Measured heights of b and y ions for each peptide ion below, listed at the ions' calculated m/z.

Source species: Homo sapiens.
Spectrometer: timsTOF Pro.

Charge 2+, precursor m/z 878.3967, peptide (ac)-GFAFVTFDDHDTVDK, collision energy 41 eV
-----
318.145[18] b3
465.213[65] b4
714.342[100] y6
944.396[55] y8
1091.464[51] y9
1192.512[17] y10
1291.580[40] y11
-----

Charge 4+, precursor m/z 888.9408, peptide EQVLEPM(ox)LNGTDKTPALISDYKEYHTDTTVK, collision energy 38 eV
-----
258.108[48] b2
357.177[54] b3
448.277[52] y4
470.261[44] b4
563.304[16] y5
599.304[100] b5
611.309[41] y10++
664.351[31] y6
692.841[58] y11++
750.354[16] y12++
801.410[27] y7
927.469[48] b17++
956.476[38] b8
964.473[54] y8
990.999[33] y17++
1041.523[35] y18++
1070.519[69] b9
1093.516[27] y9
1221.611[44] y10
1477.726[25] y26++
1499.701[17] y12
1654.287[7] b29++
-----

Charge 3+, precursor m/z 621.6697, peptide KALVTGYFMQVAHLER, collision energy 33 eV
-----
277.656[32] y4++
304.162[32] y2
313.174[18] y5++
313.223[5] b3
362.709[22] y6++
412.292[59] b4
417.246[66] y3
426.738[22] y7++
513.340[54] b5
554.305[31] y4
565.792[24] y9++
570.299[44] b10++
625.342[100] y5
647.324[22] y10++
675.835[39] y11++
724.410[41] y6
726.359[47] y12++
733.424[38] b7
775.893[13] y13++
832.435[23] y14++
852.469[25] y7
867.953[22] y15++
880.493[37] b8
983.509[9] y8
1011.533[41] b9
1130.578[26] y9
1139.592[4] b10
1238.660[9] b11
1293.641[18] y10
1350.662[38] y11
1451.710[5] y12
-----

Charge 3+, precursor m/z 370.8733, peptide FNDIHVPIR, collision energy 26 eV
-----
288.203[8] y2
311.195[7] y5++
377.146[11] b3
385.256[100] y3
484.324[28] y4
621.383[17] y5
734.467[6] y6
849.494[3] y7
-----